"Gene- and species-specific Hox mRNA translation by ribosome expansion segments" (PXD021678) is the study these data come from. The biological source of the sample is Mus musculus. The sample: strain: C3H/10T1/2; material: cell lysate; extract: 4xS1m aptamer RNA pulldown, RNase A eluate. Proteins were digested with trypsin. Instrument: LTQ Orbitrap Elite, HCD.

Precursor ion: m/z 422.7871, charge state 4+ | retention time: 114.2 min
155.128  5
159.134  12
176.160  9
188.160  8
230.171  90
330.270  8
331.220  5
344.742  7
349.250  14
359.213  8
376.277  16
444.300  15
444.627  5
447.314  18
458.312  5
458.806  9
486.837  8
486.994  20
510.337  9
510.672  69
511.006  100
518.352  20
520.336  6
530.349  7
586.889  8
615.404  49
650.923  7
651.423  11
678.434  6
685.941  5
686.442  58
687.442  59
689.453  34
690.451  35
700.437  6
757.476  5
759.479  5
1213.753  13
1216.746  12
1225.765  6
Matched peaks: 376.277 is y1 +K(+229.16), 447.314 is y2 +A, 518.352 is y3 +A, 615.404 is y4 +P, 486.837 is y5(2+) +K(+229.16), 359.213 is b1 +(+229.16)-E, 331.220 is a1, 230.171 is cleaved tag
Top candidate: (+229.16)-EK(+229.16)K(+229.16)PAAK(+229.16)
Match probability: 0.99
Other possibilities: nothing close
PTMs: a TMT 6/10/11-plex tag on the N-terminus, a TMT 6/10/11-plex tag on K2, a TMT 6/10/11-plex tag on K3 and a TMT 6/10/11-plex tag on K7 | Cleavages seen: 6 of 6 | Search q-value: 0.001 | Protein's organism: Mus musculus | Measured neutral mass: 1687.119 Da | Residues whose order the peaks leave open: none